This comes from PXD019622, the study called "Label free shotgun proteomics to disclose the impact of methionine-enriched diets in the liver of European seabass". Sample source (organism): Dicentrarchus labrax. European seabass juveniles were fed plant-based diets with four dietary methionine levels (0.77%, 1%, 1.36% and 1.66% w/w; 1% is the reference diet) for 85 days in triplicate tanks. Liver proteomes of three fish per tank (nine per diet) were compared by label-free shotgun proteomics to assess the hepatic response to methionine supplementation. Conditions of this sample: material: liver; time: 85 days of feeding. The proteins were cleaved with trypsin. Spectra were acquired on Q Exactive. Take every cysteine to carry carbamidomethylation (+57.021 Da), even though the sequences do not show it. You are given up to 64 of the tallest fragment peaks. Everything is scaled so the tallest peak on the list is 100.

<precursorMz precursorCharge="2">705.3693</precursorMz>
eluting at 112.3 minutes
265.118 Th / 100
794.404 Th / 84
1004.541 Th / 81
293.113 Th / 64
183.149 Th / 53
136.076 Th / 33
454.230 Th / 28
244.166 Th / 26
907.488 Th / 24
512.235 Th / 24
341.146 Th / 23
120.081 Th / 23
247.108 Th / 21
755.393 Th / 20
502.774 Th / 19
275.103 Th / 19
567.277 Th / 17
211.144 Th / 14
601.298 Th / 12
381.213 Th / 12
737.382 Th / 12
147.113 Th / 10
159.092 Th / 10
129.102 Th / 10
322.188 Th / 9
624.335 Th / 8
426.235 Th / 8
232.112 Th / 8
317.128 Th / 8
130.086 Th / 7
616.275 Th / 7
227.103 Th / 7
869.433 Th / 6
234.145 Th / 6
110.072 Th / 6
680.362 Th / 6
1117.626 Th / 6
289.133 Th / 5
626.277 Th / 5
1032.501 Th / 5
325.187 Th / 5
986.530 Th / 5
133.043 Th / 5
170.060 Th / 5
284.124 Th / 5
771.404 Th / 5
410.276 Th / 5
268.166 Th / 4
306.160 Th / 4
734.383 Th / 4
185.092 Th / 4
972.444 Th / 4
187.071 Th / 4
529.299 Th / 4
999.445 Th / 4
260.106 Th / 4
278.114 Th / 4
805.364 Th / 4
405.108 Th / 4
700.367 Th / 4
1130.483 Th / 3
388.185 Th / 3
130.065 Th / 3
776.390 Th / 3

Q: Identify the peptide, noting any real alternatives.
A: EYLPIGGLGEFSK (confidence 99%)

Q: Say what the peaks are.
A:
120.081 → Imm-F
129.102 → y1-H2O
130.086 → y1-NH3
136.076 → Imm-Y
147.113 → y1
183.149 → internal LP-CO
187.071 → internal GE
211.144 → internal LP
234.145 → y2
265.118 → a2
268.166 → internal PIG
275.103 → b2-H2O
293.113 → b2
325.187 → internal PIGG
381.213 → y3
388.185 → b3-H2O
502.774 → y10^2+
567.277 → y5
680.362 → y6
737.382 → y7
776.390 → y8-H2O
794.404 → y8
907.488 → y9
986.530 → y10-H2O
1004.541 → y10
1117.626 → y11

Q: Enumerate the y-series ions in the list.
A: y1, y2, y3, y5, y6, y7, y8, y9, y10 and y11.

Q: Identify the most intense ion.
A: The peak at m/z 265.118 comes from a2, that is, the first 2 residues (EY), charge 1+, minus CO.